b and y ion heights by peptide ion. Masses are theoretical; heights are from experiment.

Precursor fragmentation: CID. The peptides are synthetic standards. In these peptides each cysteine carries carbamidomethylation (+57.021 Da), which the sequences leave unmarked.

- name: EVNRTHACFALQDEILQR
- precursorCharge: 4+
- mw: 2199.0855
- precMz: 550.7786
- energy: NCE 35
m/e | norm. int. | label
836.381 | 10000 | b14++
416.262 | 8794 | y3
650.317 | 5728 | b11++
529.346 | 5571 | y4
714.346 | 5454 | b12++
593.775 | 3223 | b10++
773.415 | 3218 | y6
771.860 | 3086 | b13++
476.566 | 2852 | b12+++
892.923 | 2498 | b15++
557.923 | 2206 | b14+++
558.256 | 2206 | b9++
633.312 | 2122 | b16+++
303.178 | 1648 | y2
658.388 | 1460 | y5
514.909 | 1334 | b13+++
534.268 | 974 | y13+++
484.722 | 892 | b8++
696.851 | 879 | y11++
451.241 | 782 | y7++
387.211 | 717 | y6++
507.783 | 704 | y8++
691.022 | 634 | y17+++
175.119 | 566 | y1
433.880 | 550 | b11+++
543.301 | 540 | y9++
265.176 | 476 | y4++
675.999 | 471 | b17+++
600.310 | 399 | b5
396.186 | 373 | b10+++
616.835 | 368 | y10++
499.262 | 349 | b4
369.188 | 329 | b6++
732.369 | 258 | y12++
657.999 | 251 | y16+++
737.369 | 234 | b6
329.698 | 216 | y5++
619.984 | 202 | y15+++
229.118 | 189 | b2
800.899 | 145 | y13++
901.474 | 144 | y7
343.161 | 142 | b3
808.406 | 138 | b7
270.140 | 127 | b7+++
208.634 | 126 | y3++
968.437 | 112 | b8
986.495 | 106 | y16++
372.507 | 97 | b9+++
246.461 | 97 | b6+++
323.484 | 90 | b8+++
949.465 | 59 | b16++
851.422 | 54 | y14++
250.135 | 50 | b4++
929.473 | 47 | y15++
1014.558 | 41 | y8
1013.494 | 28 | b17++
1115.505 | 15 | b9
//

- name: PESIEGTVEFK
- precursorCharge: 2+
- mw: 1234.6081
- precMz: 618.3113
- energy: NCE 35
m/e | norm. int. | label
1009.520 | 10000 | y9
809.404 | 5298 | y7
680.361 | 4736 | y6
227.103 | 2534 | b2
294.181 | 2393 | y2
922.488 | 1786 | y8
556.261 | 1703 | b5
942.441 | 1510 | b9
314.135 | 1467 | b3
1138.563 | 1288 | y10
427.219 | 663 | b4
423.224 | 654 | y3
522.292 | 615 | y4
405.206 | 520 | y7++
813.399 | 270 | b8
1089.510 | 258 | b10
312.174 | 152 | y5++
623.340 | 91 | y5
714.330 | 80 | b7
505.264 | 39 | y9++
//

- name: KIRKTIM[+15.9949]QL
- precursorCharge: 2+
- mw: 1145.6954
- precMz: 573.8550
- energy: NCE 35
m/e | norm. int. | label
508.308 | 10000 | b8++
740.514 | 3923 | b6
887.549 | 3423 | b7
509.808 | 2405 | y8++
242.186 | 2201 | b2
444.278 | 2161 | b7++
407.196 | 2124 | y3
526.382 | 1670 | b4
398.287 | 1658 | b3
453.266 | 1428 | y7++
749.423 | 1107 | y6
520.280 | 1100 | y4
905.524 | 1060 | y7
260.160 | 959 | y2
627.430 | 439 | b5
1018.608 | 399 | y8
621.328 | 202 | y5
370.761 | 175 | b6++
263.695 | 34 | b4++
375.215 | 25 | y6++
//

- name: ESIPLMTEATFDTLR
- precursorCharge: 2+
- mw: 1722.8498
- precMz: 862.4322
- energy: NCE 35
m/e | norm. int. | label
697.853 | 10000 | y12++
1394.698 | 2175 | y12
1053.521 | 1549 | y9
823.431 | 1332 | y7
754.395 | 1193 | y13++
1184.562 | 987 | y10
752.394 | 864 | y6
952.473 | 824 | y8
651.346 | 597 | y5
504.278 | 558 | y4
797.911 | 295 | y14++
671.343 | 259 | b6
1297.646 | 247 | y11
772.391 | 234 | b7
1335.614 | 224 | b12
389.251 | 177 | y3
901.434 | 157 | b8
972.471 | 138 | b9
330.166 | 129 | b3
540.303 | 121 | b5
1220.587 | 95 | b11
1073.518 | 91 | b10
649.326 | 88 | y11++
527.264 | 81 | y9++
1549.745 | 72 | b14
427.219 | 70 | b4
288.203 | 53 | y2
1436.661 | 42 | b13
1507.782 | 17 | y13
412.219 | 12 | y7++
//

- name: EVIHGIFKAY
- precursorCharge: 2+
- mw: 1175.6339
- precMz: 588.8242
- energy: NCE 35
m/e | norm. int. | label
498.287 | 10000 | b9++
698.387 | 6450 | y6
418.227 | 6133 | y7++
474.769 | 5469 | y8++
835.446 | 4160 | y7
924.530 | 3660 | b8
796.435 | 3362 | b7
479.261 | 2898 | b4
528.282 | 2849 | y4
649.367 | 2629 | b6
253.118 | 2439 | y2
381.213 | 1979 | y3
182.081 | 1201 | y1
229.118 | 1068 | b2
536.283 | 1015 | b5
462.769 | 995 | b8++
948.530 | 854 | y8
524.303 | 723 | y9++
641.366 | 632 | y5
995.567 | 596 | b9
342.202 | 330 | b3
321.186 | 154 | y5++
325.187 | 52 | b6++
1047.599 | 17 | y9
//

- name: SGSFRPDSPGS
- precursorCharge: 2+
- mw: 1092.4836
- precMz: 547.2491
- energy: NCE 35
m/e | norm. int. | label
494.728 | 10000 | b10++
834.374 | 6587 | b8
260.124 | 4268 | y3
535.262 | 3398 | b5
715.337 | 2781 | y7
559.236 | 2289 | y6
466.217 | 1979 | b9++
747.342 | 1884 | b7
347.156 | 1439 | y4
988.448 | 1118 | b10
475.222 | 844 | y9++
503.733 | 798 | y10++
862.405 | 471 | y8
379.161 | 435 | b4
232.093 | 237 | b3
431.706 | 217 | y8++
949.437 | 145 | y9
462.183 | 129 | y5
417.691 | 128 | b8++
632.315 | 91 | b6
931.427 | 89 | b9
374.175 | 53 | b7++
163.071 | 25 | y2
358.172 | 22 | y7++
268.135 | 9 | b5++
1006.459 | 7 | y10
//

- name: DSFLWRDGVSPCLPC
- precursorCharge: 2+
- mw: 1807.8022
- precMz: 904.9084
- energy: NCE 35
m/e | norm. int. | label
1163.548 | 10000 | b10
1533.715 | 8477 | b13
1076.516 | 7861 | b9
646.269 | 7788 | y5
733.301 | 7114 | y6
276.101 | 2874 | y2
767.361 | 1727 | b13++
1160.519 | 950 | y10
805.399 | 931 | b6
815.888 | 831 | b14++
1004.418 | 719 | y9
1420.631 | 708 | b12
1346.598 | 664 | y11
389.185 | 643 | y3
730.345 | 637 | y12++
920.426 | 530 | b7
832.369 | 510 | y7
889.391 | 435 | y8
649.298 | 413 | b5
977.448 | 413 | b8
803.879 | 307 | y13++
847.395 | 303 | y14++
463.219 | 275 | b4
350.135 | 134 | b3
549.216 | 128 | y4
630.804 | 111 | b11++
1459.682 | 85 | y12
582.278 | 65 | b10++
1260.601 | 63 | b11
489.227 | 41 | b8++
1693.782 | 17 | y14
//

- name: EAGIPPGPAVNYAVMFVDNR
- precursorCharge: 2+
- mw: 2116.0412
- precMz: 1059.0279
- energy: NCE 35
m/e | norm. int. | label
873.935 | 10000 | y16++
1746.863 | 391 | y16
781.366 | 166 | y6
951.472 | 130 | y8
1336.690 | 113 | b14
1495.736 | 95 | y13
1649.810 | 92 | y15
650.326 | 86 | y5
958.988 | 85 | y18++
1228.578 | 83 | y10
994.507 | 80 | y19++
880.435 | 72 | y7
1467.730 | 69 | b15
1713.867 | 56 | b17
889.478 | 48 | b10
503.257 | 42 | y4
1166.584 | 38 | b12
1114.535 | 37 | y9
1237.621 | 36 | b13
1614.798 | 36 | b16
1003.521 | 29 | b11
1552.758 | 28 | y14
371.193 | 27 | b4
776.882 | 24 | y14++
622.320 | 24 | b7
404.189 | 19 | y3
1942.937 | 16 | b19
790.409 | 16 | b9
468.245 | 14 | b5
1828.894 | 11 | b18
748.372 | 11 | y13++
1398.683 | 8 | y12
719.372 | 7 | b8
565.298 | 6 | b6
664.327 | 6 | y11++
1859.947 | 4 | y17
614.793 | 3 | y10++
//

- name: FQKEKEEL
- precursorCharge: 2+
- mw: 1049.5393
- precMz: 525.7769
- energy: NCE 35
m/e | norm. int. | label
775.420 | 10000 | y6
460.230 | 7070 | b7++
276.134 | 3999 | b2
647.325 | 2554 | y5
518.282 | 1147 | y4
452.243 | 1002 | y7++
790.409 | 900 | b6
533.272 | 866 | b4
661.367 | 743 | b5
388.213 | 675 | y6++
919.452 | 512 | b7
395.708 | 442 | b6++
404.229 | 385 | b3
390.187 | 218 | y3
903.478 | 217 | y7
261.145 | 149 | y2
331.187 | 119 | b5++
267.140 | 14 | b4++
324.166 | 9 | y5++
//

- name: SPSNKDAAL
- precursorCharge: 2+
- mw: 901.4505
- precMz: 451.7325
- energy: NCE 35
m/e | norm. int. | label
771.363 | 10000 | b8
386.167 | 7363 | b4
386.185 | 7363 | b8++
408.217 | 5059 | y8++
718.373 | 4761 | y7
700.326 | 4663 | b7
185.092 | 3135 | b2
203.139 | 1809 | y2
631.341 | 1697 | y6
359.690 | 1693 | y7++
132.102 | 1433 | y1
350.667 | 1027 | b7++
517.298 | 763 | y5
514.262 | 688 | b5
629.289 | 681 | b6
272.124 | 419 | b3
389.203 | 349 | y4
315.148 | 292 | b6++
316.174 | 148 | y6++
274.176 | 121 | y3
259.153 | 119 | y5++
815.426 | 83 | y8
//

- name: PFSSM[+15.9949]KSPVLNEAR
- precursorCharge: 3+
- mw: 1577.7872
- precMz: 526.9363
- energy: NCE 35
m/e | norm. int. | label
667.840 | 10000 | y12++
489.242 | 6621 | y4
489.242 | 6621 | b9++
602.326 | 3772 | y5
741.375 | 3098 | y13++
798.447 | 2805 | y7
399.727 | 2311 | y7++
694.323 | 1858 | b6
246.156 | 1498 | y2
443.243 | 1379 | y8++
245.124 | 1370 | y4++
245.128 | 1370 | b2
391.181 | 1117 | b7++
624.324 | 922 | y11++
781.355 | 679 | b7
701.394 | 646 | y6
439.707 | 596 | b8++
885.479 | 580 | y8
580.808 | 434 | y10++
375.199 | 423 | y3
566.228 | 392 | b5
507.291 | 386 | y9++
332.160 | 378 | b3
545.784 | 303 | b10++
301.666 | 155 | y5++
977.476 | 147 | b9
347.665 | 146 | b6++
175.119 | 143 | y1
419.193 | 114 | b4
1090.560 | 56 | b10
351.201 | 53 | y6++
1013.574 | 47 | y9
878.408 | 27 | b8
1160.609 | 12 | y10
188.103 | 5 | y3++
//